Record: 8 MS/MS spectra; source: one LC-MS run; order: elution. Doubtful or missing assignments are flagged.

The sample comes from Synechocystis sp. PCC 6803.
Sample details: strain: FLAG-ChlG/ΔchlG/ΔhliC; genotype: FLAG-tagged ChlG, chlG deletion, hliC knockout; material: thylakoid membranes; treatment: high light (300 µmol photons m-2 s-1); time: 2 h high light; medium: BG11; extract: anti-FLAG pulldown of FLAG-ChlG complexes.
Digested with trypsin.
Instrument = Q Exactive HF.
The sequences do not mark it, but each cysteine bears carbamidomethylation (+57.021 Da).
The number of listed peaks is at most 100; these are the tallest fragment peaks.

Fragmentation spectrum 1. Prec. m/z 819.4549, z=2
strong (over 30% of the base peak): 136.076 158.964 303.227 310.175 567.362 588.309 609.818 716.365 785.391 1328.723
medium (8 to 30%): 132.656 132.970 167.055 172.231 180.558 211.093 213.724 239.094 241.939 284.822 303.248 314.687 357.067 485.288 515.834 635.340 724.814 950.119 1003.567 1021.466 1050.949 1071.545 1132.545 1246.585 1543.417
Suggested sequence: RLSPLPPNQPIDYK
Estimated confidence: 0.60
Close rivals: something unlisted [0.40]
Assignments: {"immonium Y": 136.076, "y2+": 310.175, "b5+": 567.362, "y5+": 635.340, "b9+": 1003.567, "y9+": 1071.545, "b12+": 1328.723}

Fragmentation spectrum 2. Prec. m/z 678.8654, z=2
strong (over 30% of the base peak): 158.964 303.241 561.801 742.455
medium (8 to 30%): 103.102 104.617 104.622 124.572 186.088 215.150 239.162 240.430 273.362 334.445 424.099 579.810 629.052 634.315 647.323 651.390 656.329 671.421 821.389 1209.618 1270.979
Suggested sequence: GQSDNLAIIQAAR
Estimated confidence: 0.90
Protein match: PilJ protein (pilJ, P73173) | Position in protein: 276-288
Assignments: {"b2+": 186.088, "y6+": 671.421, "y7+": 742.455}

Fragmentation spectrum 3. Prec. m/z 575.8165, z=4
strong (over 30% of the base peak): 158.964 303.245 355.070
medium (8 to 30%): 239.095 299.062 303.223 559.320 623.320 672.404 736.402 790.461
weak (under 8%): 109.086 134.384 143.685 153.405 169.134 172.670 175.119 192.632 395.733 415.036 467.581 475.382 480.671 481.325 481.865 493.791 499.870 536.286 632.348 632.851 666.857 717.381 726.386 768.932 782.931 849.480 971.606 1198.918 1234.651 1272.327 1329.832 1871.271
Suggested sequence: KRPVPPDPVYNSTLLSM[Oxidation]TIR
Estimated confidence: 0.90
Protein match: Small ribosomal subunit protein uS7 (rpsG, P74229) | Position in protein: 9-28
Assignments: {"y1+": 175.119, "b7++": 395.733, "b4+": 481.325, "b9++": 493.791, "y4+": 536.286, "y5-CH4SO+": 559.320, "y5+": 623.320, "b11++": 632.348, "b11++ iso1": 632.851, "b12-H2O++": 666.857, "y6-CH4SO+": 672.404, "b13-H2O++": 717.381, "b13++": 726.386, "y6+": 736.402, "b14++": 782.931, "b7+": 790.461, "y7+": 849.480}

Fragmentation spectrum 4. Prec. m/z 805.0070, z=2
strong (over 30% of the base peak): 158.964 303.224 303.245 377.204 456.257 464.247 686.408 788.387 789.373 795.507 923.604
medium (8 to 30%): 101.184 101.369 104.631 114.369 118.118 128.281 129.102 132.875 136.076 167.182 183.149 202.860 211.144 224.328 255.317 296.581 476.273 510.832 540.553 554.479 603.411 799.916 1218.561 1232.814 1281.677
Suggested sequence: RLADLIIKPIVTEK
Estimated confidence: 0.90
Protein match: Large ribosomal subunit protein uL23 (rplW, P73318) | Position in protein: 9-22
Assignments: {"y1-H2O+": 129.102, "y3+": 377.204, "b4+": 456.257, "y4+": 476.273, "b9++": 510.832, "y6+": 686.408, "b7+": 795.507, "b8+": 923.604, "b11+": 1232.814}

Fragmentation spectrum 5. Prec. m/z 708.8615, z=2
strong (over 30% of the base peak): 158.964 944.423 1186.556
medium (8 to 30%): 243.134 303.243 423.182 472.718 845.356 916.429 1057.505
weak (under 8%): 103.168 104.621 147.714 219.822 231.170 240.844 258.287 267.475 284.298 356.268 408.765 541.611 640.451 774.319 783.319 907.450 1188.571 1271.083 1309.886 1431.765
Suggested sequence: RGDNAEMAVIELV
Estimated confidence: 0.90
Protein match: Large ribosomal subunit protein bL17 (rplQ, P73296) | Position in protein: 104-116
Assignments: {"y2+": 231.170, "int(IE)": 243.134, "b8++": 423.182, "b9++": 472.718, "b7+": 774.319, "b8+": 845.356, "a9+": 916.429, "b9+": 944.423, "b10+": 1057.505, "b11+": 1186.556}

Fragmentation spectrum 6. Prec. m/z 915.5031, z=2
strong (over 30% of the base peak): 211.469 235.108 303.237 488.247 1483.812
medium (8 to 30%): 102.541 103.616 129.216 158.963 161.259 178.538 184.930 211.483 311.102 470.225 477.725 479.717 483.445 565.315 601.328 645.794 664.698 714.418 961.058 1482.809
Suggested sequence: AYLPTAEAVTVLLPTDR
Estimated confidence: 0.90
Protein match: 1,4-alpha-glucan branching enzyme GlgB (glgB, P52981) | Position in protein: 43-59
Assignments: {"b2+": 235.108, "int(PTAEA)": 470.225, "y4+": 488.247, "y5+": 601.328, "y6+": 714.418, "y14+": 1482.809, "y14+ iso1": 1483.812}

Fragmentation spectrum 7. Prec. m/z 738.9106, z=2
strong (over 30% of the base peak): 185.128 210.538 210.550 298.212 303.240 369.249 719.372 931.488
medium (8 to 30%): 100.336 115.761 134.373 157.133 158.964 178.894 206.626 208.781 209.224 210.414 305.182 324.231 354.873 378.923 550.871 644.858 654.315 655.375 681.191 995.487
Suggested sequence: ALLALFEPM[Oxidation]GLTGK
Estimated confidence: 0.90
Protein match: Protein translocase subunit SecD (secD, Q55610) | Position in protein: 165-178
Assignments: {"a2+": 157.133, "b2+": 185.128, "b3+": 298.212, "y3+": 305.182, "b4+": 369.249, "y7-CH4SO+": 655.375, "y7+": 719.372, "y9-CH4SO+": 931.488, "y9+": 995.487}

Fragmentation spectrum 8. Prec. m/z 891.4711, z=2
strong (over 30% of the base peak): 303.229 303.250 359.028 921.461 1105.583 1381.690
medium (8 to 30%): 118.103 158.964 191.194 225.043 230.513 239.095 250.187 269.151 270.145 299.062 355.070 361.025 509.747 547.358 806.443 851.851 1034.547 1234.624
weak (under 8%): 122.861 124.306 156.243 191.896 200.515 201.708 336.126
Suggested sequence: LSSLFEAIDLFEIER
Estimated confidence: 0.90
Protein match: Slr1870 protein (slr1870, P73622) | Position in protein: 216-230
Assignments: {"b3-H2O+": 270.145, "y6+": 806.443, "y7+": 921.461, "y8+": 1034.547, "y9+": 1105.583, "y10+": 1234.624, "y11+": 1381.690}